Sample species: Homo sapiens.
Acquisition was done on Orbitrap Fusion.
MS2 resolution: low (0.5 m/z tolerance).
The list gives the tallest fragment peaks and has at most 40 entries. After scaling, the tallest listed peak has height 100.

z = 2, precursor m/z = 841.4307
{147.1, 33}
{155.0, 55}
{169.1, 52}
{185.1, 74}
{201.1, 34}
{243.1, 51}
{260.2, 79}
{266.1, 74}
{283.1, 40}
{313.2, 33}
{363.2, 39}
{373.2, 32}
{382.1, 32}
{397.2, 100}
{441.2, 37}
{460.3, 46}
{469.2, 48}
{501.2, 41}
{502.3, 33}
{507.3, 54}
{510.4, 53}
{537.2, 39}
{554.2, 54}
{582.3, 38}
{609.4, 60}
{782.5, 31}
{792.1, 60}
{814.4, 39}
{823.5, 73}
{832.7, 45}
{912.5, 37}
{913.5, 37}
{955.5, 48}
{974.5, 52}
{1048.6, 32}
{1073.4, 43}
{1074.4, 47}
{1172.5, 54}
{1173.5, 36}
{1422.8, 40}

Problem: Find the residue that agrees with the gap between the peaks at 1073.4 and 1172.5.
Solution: The two peaks differ by 99.1; this matches valine (V), residue mass 99.1.

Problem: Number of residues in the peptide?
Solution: Residue count: 15.

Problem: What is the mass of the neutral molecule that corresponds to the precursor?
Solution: (m/z − 1.00728) × 2 = 1680.847 Da.

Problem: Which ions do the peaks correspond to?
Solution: y3 (397.2), b2 (260.2), y5 (609.4), y14^2 (792.1), y1 (155.0), b11 (1172.5), y4 (510.4), b9 (974.5), parent-18^2 (832.7), b10 (1073.4), b5-18 (501.2), y2 (283.1), y13 (1422.8), y8 (912.5), b11 isotope (1173.5), y9 (1048.6)

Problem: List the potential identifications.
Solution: VC[+57.0215]GDSDK[+8.0142]GFVVINQK[+8.0142]
Assignment confidence: secure
Lower-ranked matches: none

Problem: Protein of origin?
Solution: T-complex protein 1 subunit zeta (CCT6A, P40227), residues 281 to 295.

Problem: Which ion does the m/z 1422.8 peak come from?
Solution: m/z 1422.8 corresponds to y13, i.e. the last 13 residues (GDSDKGFVVINQK), charge 1+.

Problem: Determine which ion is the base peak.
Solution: Ion y3 is the peak at m/z 397.2: the last 3 residues (NQK), charge 1+.